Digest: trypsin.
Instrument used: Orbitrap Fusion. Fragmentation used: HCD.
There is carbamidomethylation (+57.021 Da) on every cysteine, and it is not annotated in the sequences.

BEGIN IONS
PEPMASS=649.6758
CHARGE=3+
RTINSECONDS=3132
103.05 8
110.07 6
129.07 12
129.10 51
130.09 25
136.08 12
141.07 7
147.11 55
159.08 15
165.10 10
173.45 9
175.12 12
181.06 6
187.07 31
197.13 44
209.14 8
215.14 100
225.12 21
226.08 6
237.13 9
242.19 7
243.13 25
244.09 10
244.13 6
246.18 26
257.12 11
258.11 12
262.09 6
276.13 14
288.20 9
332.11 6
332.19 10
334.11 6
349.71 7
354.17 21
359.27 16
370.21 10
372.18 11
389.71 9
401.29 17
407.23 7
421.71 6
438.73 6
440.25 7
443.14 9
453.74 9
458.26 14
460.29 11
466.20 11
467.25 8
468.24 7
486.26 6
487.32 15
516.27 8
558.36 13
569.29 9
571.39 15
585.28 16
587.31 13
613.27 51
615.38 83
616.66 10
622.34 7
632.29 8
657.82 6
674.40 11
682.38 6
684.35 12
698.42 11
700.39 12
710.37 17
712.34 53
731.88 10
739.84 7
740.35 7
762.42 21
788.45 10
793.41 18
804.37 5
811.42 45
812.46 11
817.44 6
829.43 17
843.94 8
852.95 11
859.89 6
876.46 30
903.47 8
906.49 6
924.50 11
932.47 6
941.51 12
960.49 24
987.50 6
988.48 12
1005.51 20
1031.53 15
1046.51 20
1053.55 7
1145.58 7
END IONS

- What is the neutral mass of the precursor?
  1946.006 Da, where the mass equals 3 times (m/z − 1.00728).

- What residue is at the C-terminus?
  Lysine, symbol K.

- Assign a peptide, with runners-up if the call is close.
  {"EIELKDTIENM(ox)GAQLVK": "secure, 99%"}

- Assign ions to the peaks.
  129.07 int GA; 129.10 y1-H2O; 130.09 y1-NH3; 147.11 y1; 215.14 a2; 225.12 b2-H2O; 226.08 int EN-H2O; 242.19 int LK; 243.13 b2; 244.09 int EN; 244.13 int KD; 246.18 y2; 257.12 int GAQ; 262.09 int NM(ox); 354.17 b3-H2O; 359.27 y3; 370.21 int GAQL; 372.18 b3; 438.73 y8²⁺; 458.26 int LKDT; 467.25 b4-H2O; 486.26 int ELKD; 487.32 y4; 558.36 y5; 615.38 y6; 657.82 b11-H2O²⁺; 698.42 y7-CH4SO; 710.37 b6-H2O; 731.88 y13²⁺; 762.42 y7; 811.42 b7-H2O; 812.46 y8-CH4SO; 829.43 b7; 843.94 y15-H2O²⁺; 852.95 y15²⁺; 876.46 y8; 924.50 b8-H2O; 941.51 y9-CH4SO; 987.50 y9-H2O; 988.48 y9-NH3; 1005.51 y9; 1053.55 b9-H2O

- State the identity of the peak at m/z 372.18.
  m/z 372.18 corresponds to b3, i.e. the first 3 residues (EIE), charge 1+.